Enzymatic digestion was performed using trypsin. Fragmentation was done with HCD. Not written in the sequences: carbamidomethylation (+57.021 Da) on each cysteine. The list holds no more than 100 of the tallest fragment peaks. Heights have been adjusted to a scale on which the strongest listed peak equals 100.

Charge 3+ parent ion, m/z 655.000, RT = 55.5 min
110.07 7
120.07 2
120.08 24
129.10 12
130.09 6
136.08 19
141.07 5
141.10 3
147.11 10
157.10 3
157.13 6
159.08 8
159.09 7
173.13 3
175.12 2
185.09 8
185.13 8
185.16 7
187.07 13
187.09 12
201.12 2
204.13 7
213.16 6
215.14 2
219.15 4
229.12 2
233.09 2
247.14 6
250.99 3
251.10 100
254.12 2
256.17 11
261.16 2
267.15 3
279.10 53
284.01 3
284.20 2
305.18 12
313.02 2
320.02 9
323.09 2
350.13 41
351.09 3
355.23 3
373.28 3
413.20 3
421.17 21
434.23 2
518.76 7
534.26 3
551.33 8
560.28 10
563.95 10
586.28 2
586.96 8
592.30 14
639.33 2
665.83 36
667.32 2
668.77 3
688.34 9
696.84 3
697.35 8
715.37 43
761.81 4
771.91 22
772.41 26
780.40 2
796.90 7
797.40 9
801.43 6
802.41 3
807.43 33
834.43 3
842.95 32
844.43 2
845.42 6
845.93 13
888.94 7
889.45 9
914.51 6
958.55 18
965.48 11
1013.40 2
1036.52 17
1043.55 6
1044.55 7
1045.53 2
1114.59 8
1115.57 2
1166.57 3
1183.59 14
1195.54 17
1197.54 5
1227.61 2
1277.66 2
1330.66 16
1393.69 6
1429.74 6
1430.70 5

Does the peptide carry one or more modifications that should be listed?
Nope.

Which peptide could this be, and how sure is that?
{"DYAAIVFFANNRFETGK": "99%"}

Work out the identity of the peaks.
251.10 a2
279.10 b2
715.37 y12(2+)
350.13 b3
665.83 y11(2+)
807.43 y14(2+)
842.95 y15(2+)
772.41 y13(2+) iso1
120.08 Imm-F
771.91 y13(2+)
421.17 b4
136.08 Imm-Y
1036.52 y9
1330.66 y11
592.30 y10(2+)
1183.59 y10
305.18 y3
129.10 y1-H2O
256.17 int(AAI)
965.48 y8
147.11 y1
159.08 int(TG)
185.13 int(AI)
204.13 y2
185.16 int(IV-CO)
518.76 y9(2+)
213.16 int(IV)
130.09 y1-NH3
157.13 int(AI-CO)
247.14 int(VF)
141.07 int(TG-H2O)
219.15 int(VF-CO)
1166.57 y10-NH3
355.23 int(AAIV)
834.43 y15-NH3(2+)
534.26 b5
284.20 int(AIV)
780.40 b7
434.23 y4